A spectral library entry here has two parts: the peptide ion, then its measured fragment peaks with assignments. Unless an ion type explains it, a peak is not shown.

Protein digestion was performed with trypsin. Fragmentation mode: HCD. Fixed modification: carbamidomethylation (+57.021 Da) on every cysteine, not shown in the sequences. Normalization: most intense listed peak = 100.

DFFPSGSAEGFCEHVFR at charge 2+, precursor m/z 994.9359
175.119:38 y1
216.098:26 internal-GSA
235.108:96 a2
263.104:58 b2
421.255:19 y3
558.317:36 y4
790.356:59 y14^2
847.385:29 y6
1051.481:58 y8
1180.515:38 y9
1251.556:44 y10
1338.586:27 y11
1395.615:38 y12
1579.693:100 y14
Confidence: near certain, 99%

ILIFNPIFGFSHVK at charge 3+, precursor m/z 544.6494
120.081:100 imm. F
129.102:9 y1-H2O
130.086:7 y1-NH3
147.113:16 y1
183.150:25 internal-PI-CO
199.181:74 a2
205.097:6 internal-FG
211.144:8 internal-PI
225.099:8 internal-SH
227.176:40 b2
233.164:30 internal-IF-CO
246.181:7 y2
261.160:14 internal-IF
262.118:18 internal-FN
340.259:6 b3
375.202:14 internal-IFN
383.239:8 y3
429.189:8 internal-GFSH
470.272:11 y4
516.287:11 y9^2
601.375:22 b5
617.335:9 y5
674.362:23 y6
821.431:62 y7
1031.570:24 y9
Confidence: near certain, 99%

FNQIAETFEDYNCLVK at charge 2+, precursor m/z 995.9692
147.113:27 y1
262.119:40 b2
356.192:27 internal-NQI
373.150:27 b3-NH3
390.178:100 b3
503.264:20 b4
519.298:18 y4
894.412:23 y7-NH3
1063.490:39 b9-NH3
1187.539:33 y9
1288.595:70 y10
1417.637:52 y11
1488.673:74 y12
Confidence: near certain, 99%

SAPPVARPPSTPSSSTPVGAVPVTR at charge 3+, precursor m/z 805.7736
169.134:15 internal-PV-CO
175.119:12 y1
197.128:7 internal-PV
254.149:6 internal-PVG
286.141:6 internal-PST
325.186:5 internal-PVGA
367.233:5 internal-AVPV
448.271:16 y9^2
455.265:7 y4-NH3
472.290:22 y4
521.323:10 internal-PPVAR
571.357:5 y5
642.396:5 y6
699.417:45 y7
753.081:23 y23^3
753.417:47 y23^3 isotope
798.490:13 y8
860.456:6 y18-NH3^2
895.534:100 y9
996.588:8 y10
1032.069:6 y21^2
1032.572:9 y21^2 isotope
1061.580:8 b11
1080.594:42 y22^2
1083.623:7 y11
1129.119:8 y23^2
Confidence: near certain, 99%